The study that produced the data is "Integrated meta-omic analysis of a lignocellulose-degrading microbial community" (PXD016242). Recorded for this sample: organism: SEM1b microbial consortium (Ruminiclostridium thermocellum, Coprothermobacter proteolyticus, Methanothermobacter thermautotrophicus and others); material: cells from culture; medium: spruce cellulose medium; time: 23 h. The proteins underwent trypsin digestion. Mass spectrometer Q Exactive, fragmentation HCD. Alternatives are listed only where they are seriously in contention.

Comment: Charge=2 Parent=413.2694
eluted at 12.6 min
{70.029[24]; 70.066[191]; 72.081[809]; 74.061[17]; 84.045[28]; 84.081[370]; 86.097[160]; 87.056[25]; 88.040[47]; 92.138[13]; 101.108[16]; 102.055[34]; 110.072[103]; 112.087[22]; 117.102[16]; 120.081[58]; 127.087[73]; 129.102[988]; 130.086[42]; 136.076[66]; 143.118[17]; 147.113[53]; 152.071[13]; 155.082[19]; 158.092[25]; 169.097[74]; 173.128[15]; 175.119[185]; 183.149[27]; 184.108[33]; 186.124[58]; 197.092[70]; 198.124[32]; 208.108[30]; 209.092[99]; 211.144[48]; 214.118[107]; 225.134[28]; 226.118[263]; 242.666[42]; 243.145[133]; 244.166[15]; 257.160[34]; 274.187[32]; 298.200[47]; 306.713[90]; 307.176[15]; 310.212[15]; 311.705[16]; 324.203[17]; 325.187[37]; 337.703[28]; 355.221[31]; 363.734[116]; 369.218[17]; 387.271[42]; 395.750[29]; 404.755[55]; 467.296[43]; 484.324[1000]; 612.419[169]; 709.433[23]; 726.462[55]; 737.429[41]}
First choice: VNKPIVR
P(correct): 99%
Also possible: none in contention
Matched intensity: 64%
Bonds covered: 6 of 6
Precursor neutral mass: 824.524 Da
Order not fixed by the main ion series: none
Annotated peaks:
ion	m/z
Imm-P	70.07
Imm-V	72.08
Imm-K-NH3	84.08
Imm-L/I	86.10
Imm-N	87.06
Imm-K	101.11
Imm-R-NH3	112.09
y1-NH3	158.09
y1	175.12
internal PI-CO	183.15
a2	186.12
b2-NH3	197.09
internal PI	211.14
b2	214.12
y4²⁺	242.67
internal NK	243.15
y2-NH3	257.16
y2	274.19
y5-NH3²⁺	298.20
y5²⁺	306.71
internal PIV	310.21
b3-H2O	324.20
b3-NH3	325.19
y6-NH3²⁺	355.22
y6²⁺	363.73
y3	387.27
parent-NH3²⁺	404.76
y4-NH3	467.30
y4	484.32
y5	612.42
y6-NH3	709.43
y6	726.46